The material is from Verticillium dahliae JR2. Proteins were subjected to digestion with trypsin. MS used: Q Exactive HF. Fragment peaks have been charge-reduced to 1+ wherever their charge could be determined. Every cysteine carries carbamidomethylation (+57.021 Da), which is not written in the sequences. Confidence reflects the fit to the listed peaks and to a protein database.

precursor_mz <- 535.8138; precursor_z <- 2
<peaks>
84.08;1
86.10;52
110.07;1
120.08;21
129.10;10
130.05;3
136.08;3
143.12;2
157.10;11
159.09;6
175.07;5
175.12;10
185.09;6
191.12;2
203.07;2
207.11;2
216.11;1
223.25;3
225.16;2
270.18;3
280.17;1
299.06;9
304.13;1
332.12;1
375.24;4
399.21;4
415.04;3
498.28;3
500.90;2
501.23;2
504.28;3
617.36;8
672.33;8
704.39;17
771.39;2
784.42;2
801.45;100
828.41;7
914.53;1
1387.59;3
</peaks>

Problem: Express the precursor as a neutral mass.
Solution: With 1.00728 as the proton mass, (m/z − 1.00728) × 2 = 1069.613 Da.

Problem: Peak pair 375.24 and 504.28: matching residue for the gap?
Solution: gap=129.04; residue=glutamate (E); residue mass=129.04

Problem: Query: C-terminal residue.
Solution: The residue is arginine (R).

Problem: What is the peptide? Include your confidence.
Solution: {"GVIPSLETVR": "very high"}

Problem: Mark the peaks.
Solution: 86.10 (immonium L/I); 129.10 (a2); 157.10 (b2); 175.12 (y1); 185.09 (internal PS); 270.18 (b3); 375.24 (y3); 504.28 (y4); 617.36 (y5); 704.39 (y6); 784.42 (y7-NH3); 801.45 (y7); 914.53 (y8)

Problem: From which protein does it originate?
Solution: Anthranilate synthase (VDGE_07049, A0A444S1Q1), residues 6 to 15; it is shared, with other genes numbering 1.

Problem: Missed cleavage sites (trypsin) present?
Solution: It has none.